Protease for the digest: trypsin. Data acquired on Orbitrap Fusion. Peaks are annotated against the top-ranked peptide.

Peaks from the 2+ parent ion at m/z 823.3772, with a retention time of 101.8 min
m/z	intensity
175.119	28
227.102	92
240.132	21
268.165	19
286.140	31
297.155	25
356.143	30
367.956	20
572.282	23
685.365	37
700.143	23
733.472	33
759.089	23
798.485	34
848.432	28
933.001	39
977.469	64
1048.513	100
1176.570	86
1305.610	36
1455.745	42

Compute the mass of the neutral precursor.
A neutral mass of 1644.740 Da follows from (m/z − 1.00728) × 2.

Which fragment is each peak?
mz,ion
175.119,y1
572.282,y4
685.365,y5
848.432,y6
977.469,y7
1048.513,y8
1176.570,y9
1305.610,y10
227.102,internal PE
356.143,internal PEE

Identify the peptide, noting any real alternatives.
GGPEEQAEYLSYFR (0.99)